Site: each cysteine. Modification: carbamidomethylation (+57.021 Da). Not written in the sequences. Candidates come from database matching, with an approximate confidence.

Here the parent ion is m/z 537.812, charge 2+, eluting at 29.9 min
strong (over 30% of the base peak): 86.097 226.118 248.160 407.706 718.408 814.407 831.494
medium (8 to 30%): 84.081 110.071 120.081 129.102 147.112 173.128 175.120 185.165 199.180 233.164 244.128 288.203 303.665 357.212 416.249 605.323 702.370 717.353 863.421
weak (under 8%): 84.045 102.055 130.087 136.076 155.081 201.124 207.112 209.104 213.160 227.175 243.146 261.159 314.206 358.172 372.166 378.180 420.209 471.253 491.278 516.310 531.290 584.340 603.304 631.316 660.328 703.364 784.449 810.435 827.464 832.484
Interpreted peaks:
  84.08 K-NH3 immonium
  86.10 L/I immonium
  129.10 y1-H2O
  130.09 y1-NH3
  147.11 y1
  199.18 int. IL-CO
  226.12 b2-H2O
  227.18 int. IL
  243.15 int. NK
  244.13 b2
  248.16 y2
  357.21 b3
  358.17 int. NKD
  416.25 y7²⁺
  471.25 int. INKD
  491.28 y4
  584.34 b5
  605.32 y5
  718.41 y6
  810.44 b7-NH3
  827.46 b7
  831.49 y7
Leading candidate: [Carbamyl]-SILINKDTK
How sure: 0.85
Close rivals: none
Calculated mass: 1073.6081 Da
Share of listed intensity explained: 51%
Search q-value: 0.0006

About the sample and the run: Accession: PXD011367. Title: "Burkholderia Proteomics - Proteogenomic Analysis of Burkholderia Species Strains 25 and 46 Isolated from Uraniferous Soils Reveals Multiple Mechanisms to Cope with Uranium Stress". Organism: Burkholderia sp. H5.7(2011). Experimental condition: strain: SRS-46; genome: SAMN08567954; material: cells; treatment: untreated (no uranium); dose: 0 µM uranium; time: 1 day; medium: 4 M medium with 0.04% yeast extract. Protease: trypsin. MS used: Q Exactive.